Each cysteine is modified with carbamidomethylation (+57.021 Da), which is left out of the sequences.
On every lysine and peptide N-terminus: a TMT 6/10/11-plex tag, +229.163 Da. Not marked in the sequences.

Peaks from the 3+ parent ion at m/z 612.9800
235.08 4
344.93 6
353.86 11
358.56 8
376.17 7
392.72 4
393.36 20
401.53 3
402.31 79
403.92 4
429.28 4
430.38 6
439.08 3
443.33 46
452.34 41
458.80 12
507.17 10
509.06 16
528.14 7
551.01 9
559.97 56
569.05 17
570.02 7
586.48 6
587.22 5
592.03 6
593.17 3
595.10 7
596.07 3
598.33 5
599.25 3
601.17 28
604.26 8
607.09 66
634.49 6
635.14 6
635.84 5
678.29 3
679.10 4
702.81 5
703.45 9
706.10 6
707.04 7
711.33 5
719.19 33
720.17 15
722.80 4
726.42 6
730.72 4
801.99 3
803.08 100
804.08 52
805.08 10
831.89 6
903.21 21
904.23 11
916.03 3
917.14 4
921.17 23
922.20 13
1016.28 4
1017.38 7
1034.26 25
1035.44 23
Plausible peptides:
- FLNDTTLPHSCFR: 0.99
Modified residues: only the fixed ones; Mass error: -0.5 ppm; Explained intensity: 61%; Bonds covered: 10 of 12; Protein match: Unconventional myosin-Ib (Myo1b, P46735); Location: 499-511; Order not shown by the fragments: L2-N3, C11-F12
Peak identities: y6 at 803.08, y6^2 at 402.31, precursor-H2O^3 at 607.09, y9^2 at 559.97, y6+i at 804.08, b4 at 719.19, b7 at 1034.26, b6 at 921.17, b6-H2O at 903.21, y4 at 569.05, y8^2 at 509.06, b4+i at 720.17, b6+i at 922.20, y7^2 at 458.80, b6-H2O+i at 904.23, b3 at 604.26, y4+i at 570.02, y5 at 706.10, b12^2 at 831.89, y12^2 at 730.72, b7-H2O at 1016.28, b10^2 at 678.29

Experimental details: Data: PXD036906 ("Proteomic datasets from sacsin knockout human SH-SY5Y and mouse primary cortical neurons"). The material is from Mus musculus. Proteolysis was carried out with trypsin. MS2 fragmentation method: CID. Fragment masses are of low resolution, good to about 0.5 m/z.